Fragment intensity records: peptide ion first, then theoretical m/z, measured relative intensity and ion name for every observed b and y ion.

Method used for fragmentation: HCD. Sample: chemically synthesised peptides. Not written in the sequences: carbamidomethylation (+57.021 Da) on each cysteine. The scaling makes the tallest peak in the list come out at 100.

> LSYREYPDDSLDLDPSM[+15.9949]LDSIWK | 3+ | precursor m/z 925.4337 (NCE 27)
1092.5394 100 = y(9), 546.7733 88 = y(9) 2+, 812.3937 61 = b(6), 1207.5664 44 = y(10),
727.8253 37 = b(12) 2+, 613.7698 29 = b(10) 2+, 1454.6434 24 = b(12), 841.8809 24 = b(14) 2+,
1226.5323 23 = b(10), 1139.5004 21 = b(9), 333.1921 17 = y(2), 1320.6504 16 = y(11),
1682.7544 16 = b(14), 1435.6774 15 = y(12), 1339.6165 14 = b(11), 1024.4734 12 = b(8),
1567.7275 11 = b(13), 784.3674 10 = b(13) 2+, 995.4866 9 = y(8), 201.1234 9 = b(2),
533.3082 8 = y(4), 147.1128 5 = y(1)

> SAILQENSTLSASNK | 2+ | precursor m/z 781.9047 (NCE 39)
272.1605 100 = b(3), 506.2569 67 = y(5), 159.0764 61 = b(2), 348.1878 52 = y(3),
261.1557 38 = y(2), 419.2249 33 = y(4), 619.3409 25 = y(6), 147.1128 23 = y(1),
720.3887 15 = y(7), 921.4636 15 = y(9), 807.4207 14 = y(8), 1050.5062 13 = y(10),
385.2445 9 = b(4)

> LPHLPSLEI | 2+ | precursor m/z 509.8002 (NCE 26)
887.4985 100 = b(8), 132.1019 69 = y(1), 758.4559 57 = b(7), 444.2529 34 = b(8) 2+,
461.2871 26 = b(4), 645.3719 25 = b(6), 348.2030 12 = b(3), 261.1445 10 = y(2),
558.3134 10 = y(5), 379.7316 6 = b(7) 2+, 905.5091 4 = y(8), 323.1896 2 = b(6) 2+,
374.2286 2 = y(3)

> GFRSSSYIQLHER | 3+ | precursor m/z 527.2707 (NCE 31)
785.3577 100 = b(7), 682.3631 75 = y(5), 554.3045 63 = y(4), 441.2205 51 = y(3),
622.2944 32 = b(6), 898.4418 26 = b(8), 175.1190 18 = y(1), 795.4471 15 = y(6),
304.1616 13 = y(2), 221.1139 12 = y(3) 2+, 1026.5004 12 = b(9), 398.2272 7 = y(6) 2+,
277.6559 7 = y(4) 2+, 393.1825 6 = b(7) 2+, 341.6852 5 = y(5) 2+, 1139.5844 4 = b(10),
361.1983 3 = b(3), 638.8253 2 = b(11) 2+, 479.7589 2 = y(7) 2+, 570.2958 2 = b(10) 2+,
449.7245 2 = b(8) 2+, 513.7538 2 = b(9) 2+, 205.0972 2 = b(2), 448.2303 2 = b(4),
535.2623 1 = b(5), 610.3069 1 = y(10) 2+

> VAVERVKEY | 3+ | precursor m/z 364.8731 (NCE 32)
823.4308 100 = y(6), 182.0812 81 = y(1), 171.1128 40 = b(2), 461.7533 37 = y(7) 2+,
497.2718 37 = y(8) 2+, 694.3882 20 = y(5), 439.2187 19 = y(3), 922.4993 18 = y(7),
555.3250 17 = b(5), 412.2191 7 = y(6) 2+, 311.1237 6 = y(2), 538.2871 5 = y(4)

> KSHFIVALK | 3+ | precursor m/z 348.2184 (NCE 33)
147.1128 100 = y(1), 260.1969 53 = y(2), 331.2340 46 = y(3), 430.3024 38 = y(4),
353.1932 24 = b(3), 500.2616 17 = b(4), 543.3865 8 = y(5), 613.3456 7 = b(5),
216.1343 4 = b(2), 356.7107 4 = b(6) 2+, 457.7766 4 = y(8) 2+, 414.2605 3 = y(7) 2+,
250.6344 3 = b(4) 2+, 307.1765 3 = b(5) 2+, 177.1002 3 = b(3) 2+, 392.2292 3 = b(7) 2+,
783.4512 2 = b(7), 712.4141 2 = b(6)

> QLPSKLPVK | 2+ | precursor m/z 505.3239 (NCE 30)
768.4978 100 = y(7), 384.7525 48 = y(7) 2+, 343.2340 27 = y(3), 242.1499 18 = b(2),
147.1128 13 = y(1), 671.4450 8 = y(6), 456.3181 7 = y(4), 584.4130 3 = y(5),
441.2946 2 = y(8) 2+, 246.1812 2 = y(2), 881.5818 1 = y(8), 863.5349 1 = b(8),
339.2027 1 = b(3), 432.2711 1 = b(8) 2+, 667.4138 1 = b(6), 336.2262 1 = y(6) 2+

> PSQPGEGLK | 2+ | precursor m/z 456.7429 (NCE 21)
600.3351 100 = y(6), 815.4258 43 = y(8), 185.0921 34 = b(2), 313.1506 30 = b(3),
728.3937 29 = y(7), 147.1128 13 = y(1), 317.2183 7 = y(3), 766.3730 5 = b(8),
408.2165 4 = y(8) 2+, 503.2824 4 = y(5), 260.1969 3 = y(2)

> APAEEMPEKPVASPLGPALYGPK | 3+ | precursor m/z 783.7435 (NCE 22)
860.9852 100 = y(17) 2+, 506.7949 91 = y(10) 2+, 629.2599 69 = b(6), 1012.5826 63 = y(10),
774.3923 55 = b(15) 2+, 802.4457 41 = y(8), 669.3239 41 = b(13) 2+, 745.4243 36 = y(7),
550.3110 36 = y(11) 2+, 683.8901 29 = y(14) 2+, 926.5055 28 = y(18) 2+, 991.0268 27 = y(19) 2+,
1099.6146 26 = y(11), 1091.0667 26 = y(21) 2+, 498.2195 25 = b(5), 802.9031 24 = b(16) 2+,
369.1768 20 = b(4), 1055.5481 20 = y(20) 2+, 625.8079 20 = b(12) 2+, 590.2894 18 = b(11) 2+,
1337.6406 18 = b(13), 915.5298 16 = y(9), 1170.6517 15 = y(12), 983.4503 14 = b(9),
169.0972 13 = b(2), 1250.6085 13 = b(12), 717.8503 12 = b(14) 2+, 240.1343 11 = b(3),
1366.7729 8 = y(14), 147.1128 7 = y(1), 244.1656 6 = y(2), 301.1870 6 = y(3)

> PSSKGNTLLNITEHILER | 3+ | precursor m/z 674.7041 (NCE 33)
897.4789 100 = y(7), 898.4993 53 = b(9), 667.3886 48 = y(5), 1124.6058 47 = y(9),
796.4312 42 = y(6), 1010.5629 29 = y(8), 1125.6262 26 = b(11), 530.3297 26 = y(4),
417.2456 23 = y(3), 175.1190 22 = y(1), 785.4152 21 = b(8), 1012.5422 21 = b(10),
334.1979 21 = y(5) 2+, 1237.6899 20 = y(10), 506.7747 17 = b(10) 2+, 449.2431 16 = y(7) 2+,
811.9467 14 = y(14) 2+, 449.7533 13 = b(9) 2+, 875.9941 12 = y(15) 2+, 505.7851 12 = y(8) 2+,
185.0921 11 = b(2), 919.5101 11 = y(16) 2+, 672.3311 11 = b(7), 400.2191 11 = b(4),
963.0262 10 = y(17) 2+, 393.2112 10 = b(8) 2+, 619.3486 9 = y(10) 2+, 562.8066 9 = y(9) 2+,
304.1616 9 = y(2), 563.3168 8 = b(11) 2+, 803.4334 6 = b(15) 2+, 783.4359 6 = y(13) 2+,
746.8914 6 = b(14) 2+, 571.2834 6 = b(6), 272.1241 5 = b(3), 675.8906 5 = y(11) 2+,
1350.7739 5 = y(11), 726.4145 4 = y(12) 2+, 398.7192 4 = y(6) 2+, 457.2405 2 = b(5),
336.6692 2 = b(7) 2+, 286.1454 2 = b(6) 2+, 924.4967 2 = b(17) 2+, 1355.7166 2 = b(13)

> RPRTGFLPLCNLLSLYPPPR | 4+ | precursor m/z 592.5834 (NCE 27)
466.2773 100 = y(4), 656.8508 59 = b(11) 2+, 713.3928 44 = b(12) 2+, 869.9929 42 = b(15) 2+,
629.3406 35 = y(5), 829.4567 34 = y(7), 813.4509 25 = b(14) 2+, 233.6423 21 = y(4) 2+,
519.8140 19 = b(9) 2+, 769.9349 16 = b(13) 2+, 475.9310 13 = b(12) 3+, 942.5407 13 = y(8),
599.8293 13 = b(10) 2+, 699.3873 11 = b(18) 3+, 542.6364 11 = b(14) 3+, 369.2245 10 = y(3),
742.4246 9 = y(6), 951.5245 7 = b(16) 2+, 400.2220 6 = b(10) 3+, 414.7456 6 = b(7) 2+,
315.1739 5 = y(5) 2+, 715.3998 4 = b(6), 309.1837 4 = b(8) 3+, 346.8784 3 = b(9) 3+

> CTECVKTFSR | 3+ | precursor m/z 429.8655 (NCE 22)
513.7555 100 = y(8) 2+, 564.2793 73 = y(9) 2+, 510.2671 36 = y(4), 449.2342 35 = y(7) 2+,
319.6847 15 = y(5) 2+, 262.0856 10 = b(2), 638.3621 8 = y(5), 262.1510 7 = y(2),
255.6372 7 = y(4) 2+, 369.2189 6 = y(6) 2+, 391.1282 3 = b(3), 551.1589 3 = b(4),
650.2272 3 = b(5), 737.4304 2 = y(6), 175.1190 2 = y(1), 205.1133 1 = y(3) 2+

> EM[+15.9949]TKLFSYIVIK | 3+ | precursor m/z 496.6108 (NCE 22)
722.4447 100 = y(6), 472.3493 65 = y(4), 635.4127 49 = y(5), 606.3735 46 = y(10) 2+,
359.2653 43 = y(3), 361.7260 28 = y(6) 2+, 318.2100 19 = y(5) 2+, 435.2602 19 = y(7) 2+,
555.8497 17 = y(9) 2+, 147.1128 16 = y(1), 260.1969 14 = y(2), 869.5131 13 = y(7),
236.6783 12 = y(4) 2+, 679.8912 7 = y(11) 2+, 383.6938 5 = b(6) 2+, 565.2836 5 = b(9) 2+,
277.0853 4 = b(2), 619.3120 4 = b(5), 491.8022 4 = y(8) 2+, 614.8177 4 = b(10) 2+,
982.5972 3 = y(8), 508.7415 2 = b(8) 2+, 1016.4758 2 = b(8), 506.2279 2 = b(4),
766.3804 2 = b(6), 427.2098 1 = b(7) 2+, 853.4124 1 = b(7), 1129.5598 1 = b(9),
180.1363 1 = y(3) 2+, 1228.6282 1 = b(10)

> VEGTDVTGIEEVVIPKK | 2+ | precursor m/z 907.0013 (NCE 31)
372.2605 100 = y(3), 1212.7198 56 = y(11), 1111.6721 44 = y(10), 229.1183 26 = b(2),
502.2144 26 = b(5), 941.5666 25 = y(8), 485.3446 22 = y(4), 1311.7882 12 = y(12),
584.4130 10 = y(5), 286.1397 9 = b(3), 1426.8152 8 = y(13), 275.2078 7 = y(2),
601.2828 7 = b(6), 812.5240 6 = y(7), 1584.8843 6 = y(15), 792.9458 6 = y(15) 2+,
1054.6506 6 = y(9), 387.1874 6 = b(4), 857.4671 5 = y(16) 2+, 1229.5896 4 = b(12),
872.4360 4 = b(9), 1130.5211 4 = b(11), 147.1128 4 = y(1), 1001.4786 2 = b(10),
683.4814 2 = y(6), 702.3304 2 = b(7), 759.3519 2 = b(8)